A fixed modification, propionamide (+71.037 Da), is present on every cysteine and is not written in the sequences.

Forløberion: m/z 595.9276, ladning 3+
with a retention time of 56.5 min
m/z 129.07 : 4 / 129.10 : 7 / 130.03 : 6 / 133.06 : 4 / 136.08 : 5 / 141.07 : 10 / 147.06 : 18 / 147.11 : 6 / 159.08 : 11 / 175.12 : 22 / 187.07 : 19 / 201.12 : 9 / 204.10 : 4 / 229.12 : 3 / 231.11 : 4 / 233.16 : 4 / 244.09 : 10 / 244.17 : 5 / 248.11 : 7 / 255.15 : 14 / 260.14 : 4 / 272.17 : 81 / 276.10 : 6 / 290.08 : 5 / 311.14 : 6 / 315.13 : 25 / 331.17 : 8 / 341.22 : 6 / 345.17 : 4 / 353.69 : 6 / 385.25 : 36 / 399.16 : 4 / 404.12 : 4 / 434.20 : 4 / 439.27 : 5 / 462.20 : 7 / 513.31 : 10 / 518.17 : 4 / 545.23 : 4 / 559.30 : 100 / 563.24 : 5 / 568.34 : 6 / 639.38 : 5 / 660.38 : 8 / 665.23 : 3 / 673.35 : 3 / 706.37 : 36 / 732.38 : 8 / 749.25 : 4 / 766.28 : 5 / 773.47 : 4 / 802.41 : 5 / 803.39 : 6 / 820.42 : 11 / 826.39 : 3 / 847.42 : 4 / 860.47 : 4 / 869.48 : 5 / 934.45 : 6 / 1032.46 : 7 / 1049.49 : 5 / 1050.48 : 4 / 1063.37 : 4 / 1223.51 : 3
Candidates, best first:
* ADQFTCDNNFCIPR, probability 99%
Formula: C75H112N22O25S2
Theoretical neutral mass: 1784.7610 Da
Share of listed intensity explained: 68%
Source protein: Low-density lipoprotein receptor-related protein 2 (LRP2, F1N6H1)
Residues: 1112-1125
Species: Bos taurus
Order taken from the database: A1-D2
Peak identities: 559.30 (y4); 272.17 (y2); 385.25 (y3); 706.37 (y5); 315.13 (b3); 175.12 (y1); 187.07 (b2); 255.15 (y2-NH3); 820.42 (y6); 159.08 (a2); 244.09 (internal-DQ); 462.20 (b4); 248.11 (internal-TC-CO); 1032.46 (y8-NH3); 353.69 (y5++); 934.45 (y7); 803.39 (y6-NH3); 276.10 (internal-TC); 290.08 (internal-CD); 1049.49 (y8); 563.24 (b5); 404.12 (internal-CDN); 518.17 (internal-CDNN); 1063.37 (b9-NH3); 545.23 (b5-H2O); 434.20 (a4); 1223.51 (y9)

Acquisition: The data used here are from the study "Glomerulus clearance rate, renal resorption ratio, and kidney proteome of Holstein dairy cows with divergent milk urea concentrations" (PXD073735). This one is from Bos taurus. Experimental condition: strain: German Holstein; material: kidney cortex and medulla; medium: total mixed ration, 15% crude protein. enzyme=trypsin. Analysis was carried out on Q Exactive HF.